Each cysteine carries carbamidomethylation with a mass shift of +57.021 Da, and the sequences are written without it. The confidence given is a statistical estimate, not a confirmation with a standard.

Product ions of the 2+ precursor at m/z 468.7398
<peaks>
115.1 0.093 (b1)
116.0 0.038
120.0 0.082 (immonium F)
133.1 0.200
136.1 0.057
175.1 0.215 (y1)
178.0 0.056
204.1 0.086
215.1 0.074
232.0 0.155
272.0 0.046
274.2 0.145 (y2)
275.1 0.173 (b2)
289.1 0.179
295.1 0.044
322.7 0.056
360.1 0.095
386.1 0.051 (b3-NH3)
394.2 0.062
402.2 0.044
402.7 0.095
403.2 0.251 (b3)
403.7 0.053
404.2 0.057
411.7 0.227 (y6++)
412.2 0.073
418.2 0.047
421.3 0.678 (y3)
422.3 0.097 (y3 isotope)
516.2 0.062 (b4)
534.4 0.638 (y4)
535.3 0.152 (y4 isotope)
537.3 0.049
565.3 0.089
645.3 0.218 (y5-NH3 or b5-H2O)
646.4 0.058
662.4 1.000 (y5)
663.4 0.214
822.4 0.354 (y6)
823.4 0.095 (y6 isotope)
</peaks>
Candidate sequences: {"(+43.01)-ACQIFVR": "fairly high, 90%"}
Molecular formula: C40H65N13O11S | Protein match: Heterogeneous nuclear ribonucleoprotein M (HNRNPM, P52272) | Organism: Homo sapiens

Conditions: Source organism: Homo sapiens. The sample was digested using trypsin. The instrument was Orbitrap Fusion Lumos, and the fragmentation method was HCD. Expect fragment mass errors of up to 0.5 m/z.